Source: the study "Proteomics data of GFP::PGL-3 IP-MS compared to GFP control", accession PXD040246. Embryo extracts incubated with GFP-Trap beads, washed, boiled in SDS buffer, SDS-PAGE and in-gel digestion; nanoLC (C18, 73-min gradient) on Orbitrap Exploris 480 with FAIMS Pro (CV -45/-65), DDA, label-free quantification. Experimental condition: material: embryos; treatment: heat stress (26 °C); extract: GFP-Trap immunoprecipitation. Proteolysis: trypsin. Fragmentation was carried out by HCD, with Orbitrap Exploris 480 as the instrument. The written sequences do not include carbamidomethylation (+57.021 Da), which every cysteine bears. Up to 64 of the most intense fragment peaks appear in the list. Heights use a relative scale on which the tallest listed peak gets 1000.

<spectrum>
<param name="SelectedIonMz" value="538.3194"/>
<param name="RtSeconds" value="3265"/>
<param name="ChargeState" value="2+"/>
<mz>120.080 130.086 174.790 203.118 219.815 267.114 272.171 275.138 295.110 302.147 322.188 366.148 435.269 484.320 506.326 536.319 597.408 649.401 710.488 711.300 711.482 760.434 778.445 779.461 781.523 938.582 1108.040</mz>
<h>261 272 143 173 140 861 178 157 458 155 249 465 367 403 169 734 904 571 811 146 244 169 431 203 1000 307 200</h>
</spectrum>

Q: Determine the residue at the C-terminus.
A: Residue: arginine (R).

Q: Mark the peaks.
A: 272.171 [y2 +PR], 484.320 [y4 +VL], 597.408 [y5 +L], 710.488 [y6 +I], 781.523 [y7 +A], 295.110 [b2 +M[Oxidation]F], 366.148 [b3 +A], 302.147 [b3-64], 267.114 [a2], 120.080 [F immonium]

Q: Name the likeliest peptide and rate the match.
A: M[Oxidation]FAILVLPR
Estimated probability: 0.99
Lower-ranked matches: -

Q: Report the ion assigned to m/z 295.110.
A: m/z 295.110 is labelled b2, which refers to the first 2 residues (MF), charge 1+.